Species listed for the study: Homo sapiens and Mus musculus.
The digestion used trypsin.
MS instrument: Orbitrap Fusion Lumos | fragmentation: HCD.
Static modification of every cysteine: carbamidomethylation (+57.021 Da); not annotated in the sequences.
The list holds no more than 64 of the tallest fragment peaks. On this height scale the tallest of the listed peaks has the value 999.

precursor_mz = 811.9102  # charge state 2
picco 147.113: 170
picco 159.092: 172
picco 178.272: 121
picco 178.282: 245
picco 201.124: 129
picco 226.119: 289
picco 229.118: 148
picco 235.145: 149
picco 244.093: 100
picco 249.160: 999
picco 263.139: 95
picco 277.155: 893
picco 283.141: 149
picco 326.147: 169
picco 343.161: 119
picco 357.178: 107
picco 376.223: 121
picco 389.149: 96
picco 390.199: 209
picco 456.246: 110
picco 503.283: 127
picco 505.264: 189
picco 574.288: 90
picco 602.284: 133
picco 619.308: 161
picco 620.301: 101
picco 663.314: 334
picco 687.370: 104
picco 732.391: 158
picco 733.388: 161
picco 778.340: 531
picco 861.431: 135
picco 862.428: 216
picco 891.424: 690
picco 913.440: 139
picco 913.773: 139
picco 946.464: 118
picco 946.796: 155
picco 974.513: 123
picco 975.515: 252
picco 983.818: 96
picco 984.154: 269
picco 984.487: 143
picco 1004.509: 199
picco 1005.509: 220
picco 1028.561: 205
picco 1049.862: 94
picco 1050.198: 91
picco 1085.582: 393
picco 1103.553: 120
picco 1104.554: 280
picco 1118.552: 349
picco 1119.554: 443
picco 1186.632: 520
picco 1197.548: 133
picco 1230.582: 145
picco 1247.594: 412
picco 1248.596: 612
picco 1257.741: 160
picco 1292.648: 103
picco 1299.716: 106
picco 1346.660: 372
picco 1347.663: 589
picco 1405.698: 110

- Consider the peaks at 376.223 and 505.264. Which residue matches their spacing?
  That is a gap of 129.041, so it matches glutamate (E) (residue mass 129.043).

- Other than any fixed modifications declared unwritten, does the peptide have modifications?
  No reportable modification.

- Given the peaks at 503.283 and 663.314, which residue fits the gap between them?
  Gap 160.031: cysteine (C) with carbamidomethylation, residue mass 160.031.

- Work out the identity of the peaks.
  147.113,y1
201.124,internal VE-28
229.118,internal VE
235.145,internal YV-28
244.093,internal EN
249.160,a2
263.139,internal YV
277.155,b2
343.161,internal VEN
357.178,internal ENL
376.223,b3
389.149,internal IDC
390.199,y3
456.246,internal VENL
503.283,y4
505.264,b4
602.284,b5-17
619.308,b5
663.314,y5
732.391,b6
778.340,y6
891.424,y7
1004.509,y8
1005.509,y8 isotope
1118.552,y9
1119.554,y9 isotope
1247.594,y10
1248.596,y10 isotope
1346.660,y11
1347.663,b11

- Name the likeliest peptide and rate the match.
  #1 IYVENLIDCLNEK (prob. 99%)

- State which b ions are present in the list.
  b2, b3, b4, b5, b6 and b11.